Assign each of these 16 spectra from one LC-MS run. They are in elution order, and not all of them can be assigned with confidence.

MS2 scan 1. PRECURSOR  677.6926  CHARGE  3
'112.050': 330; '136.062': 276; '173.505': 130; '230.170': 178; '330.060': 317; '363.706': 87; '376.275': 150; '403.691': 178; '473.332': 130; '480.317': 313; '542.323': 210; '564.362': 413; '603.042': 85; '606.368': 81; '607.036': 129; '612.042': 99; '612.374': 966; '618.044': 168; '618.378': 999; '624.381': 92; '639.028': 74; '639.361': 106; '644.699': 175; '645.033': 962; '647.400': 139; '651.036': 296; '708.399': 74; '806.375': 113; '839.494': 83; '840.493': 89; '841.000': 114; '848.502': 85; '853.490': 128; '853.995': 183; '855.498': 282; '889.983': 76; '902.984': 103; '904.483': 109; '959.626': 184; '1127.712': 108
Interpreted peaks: tag ion = 230.170 | y(1) = 376.275 | b(5)-H3PO4++ = 403.691 | y(4)++ = 480.317 | b(3)-H3PO4 = 542.323 | y(6)++ = 564.362 | parent-H3PO4+++ = 645.033 | y(8)-H3PO4++ = 647.400 | b(5)-H3PO4 = 806.375 | y(4) = 959.626 | y(6) = 1127.712
Peptide candidates:
1) [TMT6plex]-SRS[Phospho]PS[Phospho]PAPEK[TMT6plex]K[TMT6plex] | fair, 70%
2) [TMT6plex]-S[Phospho]RSPS[Phospho]PAPEK[TMT6plex]K[TMT6plex] | speculative, 20%

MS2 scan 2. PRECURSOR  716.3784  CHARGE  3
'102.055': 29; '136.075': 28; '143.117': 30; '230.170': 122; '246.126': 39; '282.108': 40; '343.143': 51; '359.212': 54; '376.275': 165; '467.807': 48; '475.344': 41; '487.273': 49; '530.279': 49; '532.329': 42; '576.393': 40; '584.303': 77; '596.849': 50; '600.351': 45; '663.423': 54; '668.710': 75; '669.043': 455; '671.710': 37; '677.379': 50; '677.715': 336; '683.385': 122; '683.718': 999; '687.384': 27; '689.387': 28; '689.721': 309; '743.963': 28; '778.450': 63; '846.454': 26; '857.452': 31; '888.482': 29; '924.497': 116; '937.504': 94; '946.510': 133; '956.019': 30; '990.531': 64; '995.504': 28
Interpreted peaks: immonium E = 102.055 | tag ion = 230.170 | b(1) = 359.212 | y(1) = 376.275 | y(4)++ = 467.807 | b(2) = 487.273 | y(5)++ = 532.329 | y(6)++ = 596.849 | b(3) = 600.351 | parent-H3PO4+++ = 683.718 | b(4) = 687.384 | b(6)-H3PO4 = 857.452
Peptide candidates:
1) [TMT6plex]-EQLSTS[Phospho]EENSK[TMT6plex]K[TMT6plex] | fair, 65%
2) [TMT6plex]-EQLST[Phospho]SEENSK[TMT6plex]K[TMT6plex] | speculative, 30%
3) [TMT6plex]-EQLS[Phospho]TSEENSK[TMT6plex]K[TMT6plex] | speculative, 5%

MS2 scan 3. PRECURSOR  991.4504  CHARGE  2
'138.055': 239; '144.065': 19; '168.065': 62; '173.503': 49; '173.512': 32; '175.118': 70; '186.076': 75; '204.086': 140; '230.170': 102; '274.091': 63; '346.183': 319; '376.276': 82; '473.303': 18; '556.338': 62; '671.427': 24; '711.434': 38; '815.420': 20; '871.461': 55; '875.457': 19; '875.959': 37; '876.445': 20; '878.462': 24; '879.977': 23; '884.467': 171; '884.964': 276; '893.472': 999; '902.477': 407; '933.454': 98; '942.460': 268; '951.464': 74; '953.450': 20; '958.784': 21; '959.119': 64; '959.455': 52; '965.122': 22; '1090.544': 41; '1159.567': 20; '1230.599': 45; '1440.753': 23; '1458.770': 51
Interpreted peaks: y(1) = 175.118 | tag ion = 230.170 | y(3) = 346.183 | b(2) = 473.303 | b(3)-H3PO4 = 556.338 | parent-H3PO4++ = 942.460 | y(10)-H2O = 959.455 | y(11) = 1090.544 | y(12)-H3PO4 = 1159.567 | y(13)-H3PO4 = 1230.599
Peptide candidates:
1) [TMT6plex]-SRT[Phospho]AS[Phospho]LTSAASVDGNR | speculative, 25%
2) [TMT6plex]-SRT[Phospho]ASLTSAAS[Phospho]VDGNR | speculative, 20%
3) [TMT6plex]-SRT[Phospho]ASLTS[Phospho]AASVDGNR | speculative, 15%
4) [TMT6plex]-SRT[Phospho]ASLT[Phospho]SAASVDGNR | speculative, 5%

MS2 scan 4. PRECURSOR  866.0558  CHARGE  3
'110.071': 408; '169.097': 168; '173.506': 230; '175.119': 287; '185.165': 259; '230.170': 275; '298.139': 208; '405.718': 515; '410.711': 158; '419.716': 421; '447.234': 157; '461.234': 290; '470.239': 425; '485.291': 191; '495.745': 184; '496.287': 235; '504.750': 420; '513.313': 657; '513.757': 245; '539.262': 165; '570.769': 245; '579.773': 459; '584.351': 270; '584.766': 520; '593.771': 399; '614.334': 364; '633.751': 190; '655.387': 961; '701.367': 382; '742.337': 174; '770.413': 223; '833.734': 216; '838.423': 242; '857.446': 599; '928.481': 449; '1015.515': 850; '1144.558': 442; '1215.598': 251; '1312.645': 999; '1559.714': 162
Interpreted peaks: immonium H = 110.071 | int(PA) = 169.097 | y(1) = 175.119 | tag ion = 230.170 | int(PAE) = 298.139 | b(6)-H3PO4++ = 419.716 | b(7)-H3PO4++ = 470.239 | b(3)-H3PO4 = 485.291 | y(4)-NH3 = 496.287 | y(4) = 513.313 | b(8)-H3PO4++ = 513.757 | y(5) = 584.351 | b(9)-H3PO4++ = 593.771 | b(4)-H3PO4 = 614.334 | b(9)-H2O++ = 633.751 | y(6) = 655.387 | b(5)-H3PO4 = 701.367 | b(12)-H3PO4++ = 742.337 | y(7) = 770.413 | b(6)-H3PO4 = 838.423 | y(8) = 857.446 | y(9) = 928.481 | y(10) = 1015.515 | y(11) = 1144.558 | y(12) = 1215.598 | y(13) = 1312.645 | y(15) = 1559.714
Peptide candidates:
1) [TMT6plex]-S[Phospho]VSESHTSC[Carbamidomethyl]PAESASDAAPLQR | fair, 70%
2) [TMT6plex]-SVS[Phospho]ESHTSC[Carbamidomethyl]PAESASDAAPLQR | speculative, 25%

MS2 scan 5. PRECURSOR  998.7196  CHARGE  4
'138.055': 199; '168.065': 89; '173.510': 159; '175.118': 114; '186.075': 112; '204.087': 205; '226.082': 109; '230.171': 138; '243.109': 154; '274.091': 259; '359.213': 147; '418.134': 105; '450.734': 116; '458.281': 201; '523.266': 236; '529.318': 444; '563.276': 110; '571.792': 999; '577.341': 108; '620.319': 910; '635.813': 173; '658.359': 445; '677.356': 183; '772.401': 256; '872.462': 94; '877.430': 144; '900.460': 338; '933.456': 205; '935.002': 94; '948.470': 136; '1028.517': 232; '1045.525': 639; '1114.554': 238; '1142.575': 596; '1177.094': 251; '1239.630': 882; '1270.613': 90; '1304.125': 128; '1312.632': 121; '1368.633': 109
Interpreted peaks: y(1) = 175.118 | tag ion = 230.171 | int(NQ) = 243.109 | b(1) = 359.213 | b(2) = 458.281 | y(10)++ = 523.266 | b(3) = 529.318 | y(11)-NH3++ = 563.276 | y(11)++ = 571.792 | y(12)++ = 620.319 | b(4) = 658.359 | y(6) = 677.356 | b(5) = 772.401 | a(6) = 872.462 | y(8) = 877.430 | b(6) = 900.460 | y(16)++ = 935.002 | y(9) = 948.470 | b(7) = 1028.517 | y(10) = 1045.525 | y(20)++ = 1177.094 | y(12) = 1239.630 | b(9) = 1270.613 | y(23)-H3PO4++ = 1312.632
Peptide candidates:
1) [TMT6plex]-EVAENQQNQSS[Phospho]DPEEEK[TMT6plex]GSQPPPAAESQSSLR | fair, 70%
2) [TMT6plex]-EVAENQQNQS[Phospho]SDPEEEK[TMT6plex]GSQPPPAAESQSSLR | speculative, 30%

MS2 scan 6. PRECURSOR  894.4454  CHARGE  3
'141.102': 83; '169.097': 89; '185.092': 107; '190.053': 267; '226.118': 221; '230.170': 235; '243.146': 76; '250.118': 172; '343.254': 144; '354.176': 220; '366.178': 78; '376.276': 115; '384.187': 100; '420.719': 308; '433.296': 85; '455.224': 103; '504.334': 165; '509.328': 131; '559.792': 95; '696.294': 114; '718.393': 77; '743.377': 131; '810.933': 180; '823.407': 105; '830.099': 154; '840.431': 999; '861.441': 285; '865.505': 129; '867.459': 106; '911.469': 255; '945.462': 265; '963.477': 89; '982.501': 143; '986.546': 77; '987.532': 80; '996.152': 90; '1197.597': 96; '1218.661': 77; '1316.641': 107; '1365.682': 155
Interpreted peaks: int(AP-CO) = 141.102 | int(AP) = 169.097 | int(PQ) = 226.118 | tag ion = 230.170 | b(1) = 343.254 | int(PQQ) = 354.176 | int(SAPQ) = 384.187 | y(8)++ = 420.719 | int(PASQA) = 455.224 | b(3)-H3PO4 = 509.328 | y(7) = 743.377 | y(8)-NH3 = 823.407 | y(8) = 840.431 | y(9) = 911.469 | b(7)-H2O = 945.462 | b(7) = 963.477 | y(10) = 982.501 | y(12) = 1197.597 | b(10)-H3PO4 = 1218.661 | b(10) = 1316.641 | y(14) = 1365.682
Peptide candidates:
1) [TMT6plex]-LPS[Phospho]PTSAPQQPASQAAPPTQGQGR | good, 85%
Matched intensity: 62%; Stretches of unproven order: P2-A7, P8-Q10, P11-A12, S13-Q14, P18-R24

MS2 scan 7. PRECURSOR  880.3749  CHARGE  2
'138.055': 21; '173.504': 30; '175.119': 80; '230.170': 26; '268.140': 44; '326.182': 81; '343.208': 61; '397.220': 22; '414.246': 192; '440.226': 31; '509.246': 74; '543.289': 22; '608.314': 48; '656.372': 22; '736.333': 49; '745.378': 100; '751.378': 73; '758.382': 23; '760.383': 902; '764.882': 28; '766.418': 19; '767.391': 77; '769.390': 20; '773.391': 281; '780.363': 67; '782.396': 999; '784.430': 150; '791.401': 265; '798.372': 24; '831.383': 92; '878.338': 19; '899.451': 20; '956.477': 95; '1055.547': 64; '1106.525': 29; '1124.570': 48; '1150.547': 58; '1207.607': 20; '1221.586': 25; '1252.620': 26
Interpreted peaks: y(1) = 175.119 | b(2)-H3PO4 = 268.140 | y(3)-NH3 = 326.182 | y(3) = 343.208 | y(4)-NH3 = 397.220 | y(4) = 414.246 | b(4)-H3PO4 = 440.226 | y(5) = 543.289 | y(6) = 656.372 | y(7)-H2O = 766.418 | y(7) = 784.430 | parent-H3PO4++ = 831.383 | b(8)-H3PO4 = 878.338 | y(8) = 899.451 | y(9) = 956.477 | y(10) = 1055.547 | y(11)-H3PO4 = 1124.570
Peptide candidates:
1) [Acetyl]-S[Phospho]RATS[Phospho]VGDQLEAPAR | good, 95%
Matched intensity: 25%; Stretches of unproven order: S1-S5, P13-A14

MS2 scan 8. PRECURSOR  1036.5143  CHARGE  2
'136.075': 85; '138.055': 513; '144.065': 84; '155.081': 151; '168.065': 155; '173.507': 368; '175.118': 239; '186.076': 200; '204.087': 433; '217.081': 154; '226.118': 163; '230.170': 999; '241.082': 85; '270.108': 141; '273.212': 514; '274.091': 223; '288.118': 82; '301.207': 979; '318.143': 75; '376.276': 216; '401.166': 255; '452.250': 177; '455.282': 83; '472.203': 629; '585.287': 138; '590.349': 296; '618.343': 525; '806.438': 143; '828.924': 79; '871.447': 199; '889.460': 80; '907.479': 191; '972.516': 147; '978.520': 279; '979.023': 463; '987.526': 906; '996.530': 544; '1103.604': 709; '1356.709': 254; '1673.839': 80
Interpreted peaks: immonium Y = 136.075 | int(PG) = 155.081 | y(1) = 175.118 | tag ion = 230.170 | a(1) = 273.212 | b(1) = 301.207 | int(PGY) = 318.143 | b(3) = 455.282 | a(4) = 590.349 | b(4) = 618.343 | y(8) = 806.438 | b(7)-H3PO4 = 871.447 | y(9) = 907.479 | parent-H3PO4++ = 987.526 | y(11) = 1103.604 | y(14)-H3PO4 = 1356.709 | y(17)-H3PO4 = 1673.839
Peptide candidates:
1) [TMT6plex]-APGYPSS[Phospho]PVTTASGTTLR | fair, 70%
2) [TMT6plex]-APGYPS[Phospho]SPVTTASGTTLR | speculative, 15%

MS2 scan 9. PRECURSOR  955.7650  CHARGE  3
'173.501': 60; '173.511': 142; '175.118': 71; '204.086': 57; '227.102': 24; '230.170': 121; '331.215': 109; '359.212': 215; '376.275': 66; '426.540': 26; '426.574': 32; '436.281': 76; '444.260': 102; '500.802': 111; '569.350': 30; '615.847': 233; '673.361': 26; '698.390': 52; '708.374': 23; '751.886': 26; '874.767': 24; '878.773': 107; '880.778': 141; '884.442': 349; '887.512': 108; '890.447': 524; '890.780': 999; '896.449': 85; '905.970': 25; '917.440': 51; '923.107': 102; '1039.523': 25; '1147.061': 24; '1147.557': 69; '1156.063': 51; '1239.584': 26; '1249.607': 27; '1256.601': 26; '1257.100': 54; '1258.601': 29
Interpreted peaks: y(1) = 175.118 | tag ion = 230.170 | y(3)++ = 331.215 | b(1) = 359.212 | y(5)++ = 444.260 | y(6)++ = 500.802 | b(3) = 569.350 | y(8)++ = 615.847 | y(9)++ = 673.361 | b(4) = 698.390 | y(5) = 887.512 | parent-H3PO4+++ = 923.107 | b(8)-H3PO4 = 1039.523
Peptide candidates:
1) [TMT6plex]-EPLENS[Phospho]ASES[Phospho]SDTELPEK[TMT6plex]ER | speculative, 35%
2) [TMT6plex]-EPLENS[Phospho]ASESS[Phospho]DTELPEK[TMT6plex]ER | speculative, 30%
3) [TMT6plex]-EPLENSAS[Phospho]ES[Phospho]SDTELPEK[TMT6plex]ER | speculative, 15%
4) [TMT6plex]-EPLENSAS[Phospho]ESS[Phospho]DTELPEK[TMT6plex]ER | speculative, 10%

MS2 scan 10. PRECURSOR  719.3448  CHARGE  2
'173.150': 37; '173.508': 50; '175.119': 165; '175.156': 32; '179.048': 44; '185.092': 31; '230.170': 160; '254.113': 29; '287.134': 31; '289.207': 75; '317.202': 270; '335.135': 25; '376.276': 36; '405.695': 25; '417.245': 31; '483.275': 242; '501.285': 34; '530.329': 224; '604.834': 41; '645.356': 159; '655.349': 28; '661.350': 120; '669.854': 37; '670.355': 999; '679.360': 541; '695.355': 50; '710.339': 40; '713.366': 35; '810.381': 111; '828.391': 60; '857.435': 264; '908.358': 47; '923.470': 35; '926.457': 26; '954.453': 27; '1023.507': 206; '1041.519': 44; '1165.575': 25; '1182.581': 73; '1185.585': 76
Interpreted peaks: y(1) = 175.119 | tag ion = 230.170 | y(2)-NH3 = 287.134 | a(1) = 289.207 | b(1) = 317.202 | y(3) = 417.245 | b(3)-H3PO4 = 483.275 | y(4) = 530.329 | y(5) = 645.356 | parent-H3PO4++ = 670.355 | b(5)-H3PO4 = 695.355 | parent-H2O++ = 710.339 | b(6)-H3PO4 = 810.381 | y(7) = 857.435 | b(6) = 908.358 | b(7)-H3PO4 = 923.470 | y(8)-H3PO4 = 926.457 | y(9)-H3PO4 = 1023.507
Peptide candidates:
1) [TMT6plex]-SPS[Phospho]PDDILER | firm, 98%
Matched intensity: 68%; Stretches of unproven order: P2-S3, P4-D5, L8-E9

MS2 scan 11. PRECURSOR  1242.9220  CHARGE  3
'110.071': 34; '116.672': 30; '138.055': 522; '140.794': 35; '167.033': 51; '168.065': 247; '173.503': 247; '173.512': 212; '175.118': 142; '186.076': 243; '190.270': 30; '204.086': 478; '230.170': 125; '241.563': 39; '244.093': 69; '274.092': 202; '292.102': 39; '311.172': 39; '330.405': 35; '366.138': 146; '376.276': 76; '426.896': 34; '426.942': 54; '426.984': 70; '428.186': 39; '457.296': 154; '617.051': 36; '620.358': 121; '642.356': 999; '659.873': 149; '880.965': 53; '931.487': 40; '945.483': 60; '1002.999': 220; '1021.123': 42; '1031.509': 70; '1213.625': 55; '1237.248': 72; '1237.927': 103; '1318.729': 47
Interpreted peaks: y(1) = 175.118 | tag ion = 230.170 | int(DGA) = 244.093 | b(3) = 457.296 | b(4) = 620.358 | y(5) = 642.356 | b(8)++ = 659.873 | b(12)++ = 880.965 | b(13)++ = 945.483 | b(14)++ = 1002.999 | b(15)++ = 1031.509 | parent-NH3+++ = 1237.248 | b(8) = 1318.729
Peptide candidates:
1) [TMT6plex]-AGVYPEK[TMT6plex]DQAENEDGAQENTFSMDPQLER | good, 90%
Matched intensity: 42%; Stretches of unproven order: A1-V3, P5-D8, Q9-N12, A16-D24, P25-E28

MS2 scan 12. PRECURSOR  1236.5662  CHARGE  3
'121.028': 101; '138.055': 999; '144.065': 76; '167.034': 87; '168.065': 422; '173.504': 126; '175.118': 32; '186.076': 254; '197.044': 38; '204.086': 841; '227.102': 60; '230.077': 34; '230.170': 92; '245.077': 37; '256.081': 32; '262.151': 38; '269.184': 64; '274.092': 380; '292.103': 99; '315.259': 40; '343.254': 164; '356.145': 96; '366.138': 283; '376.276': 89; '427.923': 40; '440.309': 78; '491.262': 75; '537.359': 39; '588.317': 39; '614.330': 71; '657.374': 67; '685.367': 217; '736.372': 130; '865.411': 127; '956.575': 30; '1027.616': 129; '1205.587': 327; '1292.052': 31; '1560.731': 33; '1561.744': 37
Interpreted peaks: y(1) = 175.118 | tag ion = 230.170 | y(2) = 262.151 | a(1) = 315.259 | b(1) = 343.254 | int(PEE) = 356.145 | b(2) = 440.309 | int(PPPQA) = 491.262 | b(3) = 537.359 | int(PPPPQA) = 588.317 | int(PPPPPQ) = 614.330 | y(7) = 736.372 | y(8) = 865.411 | b(7) = 956.575 | b(8) = 1027.616 | y(12) = 1205.587 | y(24)-H3PO4++ = 1292.052 | y(15) = 1560.731 | y(15) M+1 = 1561.744
Peptide candidates:
1) [TMT6plex]-LPPPPPQAPPEEENES[Phospho]EPEEPSGVEGAAFQSR | good, 90%
Matched intensity: 27%; Stretches of unproven order: P4-Q7, P9-E17, P18-E20, P21-V24, G26-Q30

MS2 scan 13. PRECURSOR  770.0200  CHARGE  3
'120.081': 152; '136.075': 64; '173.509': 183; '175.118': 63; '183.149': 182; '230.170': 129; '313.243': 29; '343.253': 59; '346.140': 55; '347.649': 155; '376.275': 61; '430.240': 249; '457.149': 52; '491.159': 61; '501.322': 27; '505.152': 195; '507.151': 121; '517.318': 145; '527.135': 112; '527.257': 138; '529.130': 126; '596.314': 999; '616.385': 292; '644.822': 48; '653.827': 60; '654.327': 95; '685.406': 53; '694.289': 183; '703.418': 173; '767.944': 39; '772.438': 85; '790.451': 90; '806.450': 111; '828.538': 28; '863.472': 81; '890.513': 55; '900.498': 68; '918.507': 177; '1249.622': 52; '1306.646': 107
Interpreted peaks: immonium F = 120.081 | y(1) = 175.118 | tag ion = 230.170 | b(1) = 343.253 | y(6)++ = 347.649 | y(4) = 430.240 | b(3) = 517.318 | y(6)-H3PO4 = 596.314 | b(4) = 616.385 | b(5)-H2O = 685.406 | y(6) = 694.289 | b(5) = 703.418 | b(6)-H2O = 772.438 | b(6) = 790.451 | y(8)-H3PO4 = 806.450 | y(9)-H3PO4 = 863.472 | a(7) = 890.513 | b(7)-H2O = 900.498 | b(7) = 918.507 | b(10)-H3PO4 = 1249.622 | b(11)-H3PO4 = 1306.646
Peptide candidates:
1) [TMT6plex]-ISSVSSQFS[Phospho]DGPIPS[Phospho]PSAR | firm, 98%
Matched intensity: 68%; Stretches of unproven order: F8-I13, P14-S15, P16-A18

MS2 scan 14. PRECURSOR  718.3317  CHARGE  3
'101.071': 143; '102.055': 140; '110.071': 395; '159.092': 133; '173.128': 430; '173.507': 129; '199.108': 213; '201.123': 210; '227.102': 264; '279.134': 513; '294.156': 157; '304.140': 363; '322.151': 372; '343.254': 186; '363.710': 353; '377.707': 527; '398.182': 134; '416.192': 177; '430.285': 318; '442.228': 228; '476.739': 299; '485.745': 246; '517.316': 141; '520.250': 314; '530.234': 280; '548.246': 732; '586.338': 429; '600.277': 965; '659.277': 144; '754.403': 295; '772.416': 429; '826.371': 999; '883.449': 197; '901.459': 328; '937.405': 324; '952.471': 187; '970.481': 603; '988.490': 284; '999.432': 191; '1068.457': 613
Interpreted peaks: immonium Q = 101.071 | immonium E = 102.055 | immonium H = 110.071 | immonium W = 159.092 | int(SL-CO) = 173.128 | int(PE-CO) = 199.108 | int(SL) = 201.123 | int(PE) = 227.102 | y(2) = 279.134 | int(PSH-H2O) = 304.140 | int(PSH) = 322.151 | b(1) = 343.254 | y(3)-H2O = 398.182 | y(3) = 416.192 | b(2) = 430.285 | b(3) = 517.316 | int(PEPSH) = 548.246 | b(4)-H3PO4 = 586.338 | y(5) = 600.277 | b(5)-H3PO4 = 772.416 | y(7) = 826.371 | b(6)-H3PO4 = 901.459 | y(8)-NH3 = 937.405 | b(7)-H3PO4 = 988.490 | b(6) = 999.432 | b(7)-H2O = 1068.457
Peptide candidates:
1) [TMT6plex]-LSSS[Phospho]WESLQPEPSHPY | good, 95%
Matched intensity: 70%; Stretches of unproven order: S4-E6, S7-Q9, P10-E11, P12-S13, P15-Y16

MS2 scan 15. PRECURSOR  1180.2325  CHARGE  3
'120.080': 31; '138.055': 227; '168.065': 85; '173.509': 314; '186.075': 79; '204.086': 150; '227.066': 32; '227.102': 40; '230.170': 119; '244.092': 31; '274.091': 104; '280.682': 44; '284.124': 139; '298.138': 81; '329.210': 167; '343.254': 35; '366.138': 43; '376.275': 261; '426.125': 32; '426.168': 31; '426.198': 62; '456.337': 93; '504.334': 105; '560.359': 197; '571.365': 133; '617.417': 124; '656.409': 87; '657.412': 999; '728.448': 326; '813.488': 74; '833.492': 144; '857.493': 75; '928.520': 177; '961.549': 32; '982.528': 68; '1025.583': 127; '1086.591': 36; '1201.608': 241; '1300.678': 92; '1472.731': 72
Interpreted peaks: tag ion = 230.170 | int(DQ) = 244.092 | y(3)++ = 280.682 | int(PGE) = 284.124 | int(PAE) = 298.138 | y(4)++ = 329.210 | b(1) = 343.254 | y(1) = 376.275 | b(2) = 456.337 | y(3) = 560.359 | b(3) = 571.365 | y(4) = 657.412 | y(5) = 728.448 | b(5) = 813.488 | y(6) = 857.493 | b(6) = 928.520 | y(8) = 1025.583 | b(8) = 1086.591 | b(9) = 1201.608 | b(10) = 1300.678 | b(12) = 1472.731
Peptide candidates:
1) [TMT6plex]-LIDLEDSADVGDQPGEVGYSGS[Phospho]PAEAPPSK[TMT6plex] | fair, 75%
2) [TMT6plex]-LIDLEDSADVGDQPGEVGYS[Phospho]GSPAEAPPSK[TMT6plex] | speculative, 20%

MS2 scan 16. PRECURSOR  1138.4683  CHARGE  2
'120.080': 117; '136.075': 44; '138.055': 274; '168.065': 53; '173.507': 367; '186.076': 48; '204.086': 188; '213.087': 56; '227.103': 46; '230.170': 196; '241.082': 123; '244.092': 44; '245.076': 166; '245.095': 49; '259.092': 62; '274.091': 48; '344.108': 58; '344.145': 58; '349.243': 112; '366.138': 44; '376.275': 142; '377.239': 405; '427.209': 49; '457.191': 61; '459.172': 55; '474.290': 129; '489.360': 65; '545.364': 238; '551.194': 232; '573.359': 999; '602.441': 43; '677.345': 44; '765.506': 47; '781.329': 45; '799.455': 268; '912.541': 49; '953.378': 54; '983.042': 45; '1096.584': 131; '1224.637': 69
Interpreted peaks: immonium F = 120.080 | int(PE) = 227.103 | tag ion = 230.170 | int(EE-H2O) = 241.082 | int(DQ) = 244.092 | y(2)-H2O = 245.076 | int(EE) = 259.092 | a(1) = 349.243 | b(1) = 377.239 | b(2) = 474.290 | a(3) = 545.364 | b(3) = 573.359 | b(5) = 799.455 | b(6) = 912.541 | b(8)-H3PO4 = 1096.584 | b(9)-H3PO4 = 1224.637
Peptide candidates:
1) [TMT6plex]-FPVPELS[Phospho]DQEGDSSSEED | good, 85%
Matched intensity: 59%; Stretches of unproven order: P4-E5, S7-D18

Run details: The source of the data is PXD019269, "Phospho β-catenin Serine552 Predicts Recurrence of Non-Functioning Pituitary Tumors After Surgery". Taxon: Homo sapiens. Sample details: material: pituitary tumour tissue; clinical group: non-functioning pituitary tumour; extract: TiO2 phosphopeptide enrichment; tmt channels: non-invasive/non-recurrent (126), invasive (127, 129), recurrent (130); fraction: bRPLC fraction 11. enzyme=trypsin. These are HCD spectra acquired on LTQ Orbitrap.